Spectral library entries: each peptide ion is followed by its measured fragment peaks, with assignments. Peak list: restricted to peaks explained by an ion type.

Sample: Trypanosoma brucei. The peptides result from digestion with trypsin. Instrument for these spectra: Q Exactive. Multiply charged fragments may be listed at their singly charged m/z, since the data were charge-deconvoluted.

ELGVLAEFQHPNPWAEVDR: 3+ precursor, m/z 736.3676
101.072;105 imm Q / 102.056;87 a1 / 110.072;337 imm H / 120.081;386 imm F / 159.092;362 imm W / 175.120;248 y1 /
215.139;445 a2 / 225.124;198 b2-H2O / 243.134;112 b2 / 282.144;56 b3-H2O / 300.155;144 b3 / 314.171;70 LAE internal /
381.214;165 b4-H2O / 389.214;48 y3 / 589.295;53 y5 / 812.883;83 y13 2+ / 872.422;214 y7 / 1083.524;999 y9 /
1202.565;51 y10-H2O / 1220.582;287 y10 / 1495.706;107 y12 / 1808.876;547 y15 / 1964.965;274 y17
Probability correct: 99%

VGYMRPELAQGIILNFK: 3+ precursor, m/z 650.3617
101.072;222 imm Q / 102.055;96 imm E / 120.081;506 imm F / 129.102;396 a2 / 130.087;114 y1-NH3 / 136.076;999 imm Y /
147.113;402 y1 / 157.097;119 b2 / 284.197;77 GII internal / 294.182;124 y2 / 408.223;88 y3 / 458.272;48 y8-NH3 2+ /
509.264;64 b9 2+ / 521.308;147 y4 / 634.394;190 y5 / 804.501;177 y7 / 833.403;148 b7 / 916.498;46 y16-H2O 2+ /
925.506;335 y16 2+ / 1017.512;234 b9
Probability correct: 99%

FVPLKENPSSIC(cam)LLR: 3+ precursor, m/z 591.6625
102.056;99 imm E / 120.081;999 imm F / 175.119;183 y1 / 219.149;783 a2 / 247.144;111 b2 / 561.321;109 y4 /
582.326;51 PLKEN internal / 674.395;25 y5 / 761.430;110 y6 / 848.463;24 y7 / 945.525;112 y8 / 1059.555;71 y9 /
1188.593;94 y10 / 1316.703;111 y11 / 1526.842;244 y13
Probability correct: 99%

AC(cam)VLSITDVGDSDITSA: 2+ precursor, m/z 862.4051
133.043;56 imm C(cam) / 159.077;106 y2-H2O / 177.087;544 y2 / 204.081;72 a2 / 232.075;691 b2 / 260.124;68 y3-H2O /
278.135;251 y3 / 316.152;78 TDV internal / 330.167;55 ITD internal / 331.144;999 b3 / 373.193;89 C(cam)VL internal / 375.115;224 GDSD internal /
417.197;141 SITD internal / 444.229;250 b4 / 513.251;440 b5-H2O / 531.262;115 b5 / 626.335;188 b6-H2O / 644.348;52 b6 /
727.387;67 b7-H2O / 745.398;59 b7 / 747.316;44 y8-H2O / 765.331;41 y8 / 842.410;44 b8-H2O / 860.422;69 b8 /
941.478;75 b9-H2O / 959.478;41 b9 / 1333.592;58 b13
Probability correct: 99%